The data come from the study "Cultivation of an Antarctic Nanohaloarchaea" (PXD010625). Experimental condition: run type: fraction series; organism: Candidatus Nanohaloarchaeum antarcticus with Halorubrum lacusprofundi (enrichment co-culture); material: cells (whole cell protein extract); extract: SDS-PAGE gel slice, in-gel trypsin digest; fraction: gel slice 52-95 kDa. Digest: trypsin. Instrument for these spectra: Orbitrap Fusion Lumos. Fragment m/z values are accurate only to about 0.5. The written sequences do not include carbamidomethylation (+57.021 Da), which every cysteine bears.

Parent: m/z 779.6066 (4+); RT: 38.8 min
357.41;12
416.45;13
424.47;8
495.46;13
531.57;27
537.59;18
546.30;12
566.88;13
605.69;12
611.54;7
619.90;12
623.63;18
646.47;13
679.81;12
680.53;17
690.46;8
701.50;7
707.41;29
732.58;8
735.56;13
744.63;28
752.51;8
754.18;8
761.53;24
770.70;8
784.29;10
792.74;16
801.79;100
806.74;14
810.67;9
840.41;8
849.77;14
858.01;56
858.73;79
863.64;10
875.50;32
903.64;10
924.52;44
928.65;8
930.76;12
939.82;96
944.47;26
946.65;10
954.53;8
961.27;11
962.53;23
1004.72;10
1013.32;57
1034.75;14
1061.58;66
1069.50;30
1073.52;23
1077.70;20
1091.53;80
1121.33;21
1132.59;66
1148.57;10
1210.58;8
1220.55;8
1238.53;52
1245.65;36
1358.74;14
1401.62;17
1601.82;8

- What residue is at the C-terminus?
  R (arginine).

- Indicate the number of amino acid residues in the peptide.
  The peptide is 26 residues long.

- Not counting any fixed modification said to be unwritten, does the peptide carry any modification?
  No.

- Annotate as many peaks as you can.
  416.45 = y3; 646.47 = y5; 761.53 = y6; 924.52 = y7; 1061.58 = y8; 1132.59 = y9; 1245.65 = y10; 623.63 = y10++; 1358.74 = y11; 744.63 = y12++; 1601.82 = y13; 801.79 = y13++; 858.01 = y14++; 939.82 = y15++; 1013.32 = y16++; 1077.70 = y17++; 1121.33 = y18++; 707.41 = b6; 875.50 = b8; 962.53 = b9; 1091.53 = b10; 546.30 = b10++; 1238.53 = b11; 619.90 = b11++; 1401.62 = b12; 701.50 = b12++; 930.76 = y15-H2O++; 690.46 = b6-NH3; 944.47 = b9-H2O; 1073.52 = b10-H2O; 1220.55 = b11-H2O; 1210.58 = a11; 531.57 = y8++ or y4

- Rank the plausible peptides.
  NDQHPDPASEFYLNELLAHYDDDLQR
Confidence: 0.99

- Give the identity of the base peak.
  For m/z 801.79, the assignment is y13++: the last 13 residues (NELLAHYDDDLQR), charge 2+.

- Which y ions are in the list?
  y3, y5, y6, y7, y8, y9, y10, y11, y12, y13, y14, y15, y16, y17 and y18.

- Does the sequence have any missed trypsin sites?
  Missed sites: 0.

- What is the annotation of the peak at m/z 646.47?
  For m/z 646.47, the assignment is y5: the last 5 residues (DDLQR), charge 1+.